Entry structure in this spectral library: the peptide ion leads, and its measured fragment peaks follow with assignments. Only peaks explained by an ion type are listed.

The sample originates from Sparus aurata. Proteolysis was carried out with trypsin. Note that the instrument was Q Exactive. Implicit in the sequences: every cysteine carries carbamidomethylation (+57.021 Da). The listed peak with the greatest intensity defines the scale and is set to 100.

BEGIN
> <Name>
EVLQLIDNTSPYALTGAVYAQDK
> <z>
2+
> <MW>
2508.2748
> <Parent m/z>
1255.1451
# ProductMz	RelativeIntensity	Annotation
201.123	17.7	a2
213.159	5.5	int(VL)
214.154	7.3	int(LQ-CO)
229.118	32.7	b2
242.149	60.8	int(LQ)
262.139	22.6	y2
324.191	18.4	b3-H2O
332.160	6.2	int(PYA)
341.217	15.9	int(VLQ)
342.202	24.5	b3
355.233	22.9	int(LQL)
372.186	10.6	y3-H2O
373.171	10.5	y3-NH3
390.197	20.8	y3
452.249	30.0	b4-H2O
453.231	5.9	b4-NH3
454.300	6.1	int(VLQL)
461.235	39.7	y4
470.260	52.7	b4
555.350	9.6	a5
565.334	24.8	b5-H2O
566.319	12.3	b5-NH3
583.343	49.9	b5
624.297	66.7	y5
678.416	8.0	b6-H2O
679.407	6.0	b6-NH3
696.427	14.4	b6
723.365	35.4	y6
794.401	15.2	y7
851.421	39.0	y8
908.469	7.0	b8-NH3
952.472	36.9	y9
1008.527	5.5	b9-H2O
1026.543	8.9	b9
1065.551	37.1	y10
1095.566	6.3	b10-H2O
1136.591	23.6	y11
1299.651	5.7	y12
1396.706	100.0	y13
1483.739	41.9	y14
1484.741	42.3	y14 13C
1584.788	21.1	y15
1681.812	6.2	y16-NH3
1698.833	13.6	y16
1796.836	10.9	y17-NH3
1813.861	37.8	y17
1909.911	6.1	y18-NH3
1926.946	23.0	y18
END
Est. probability: 0.99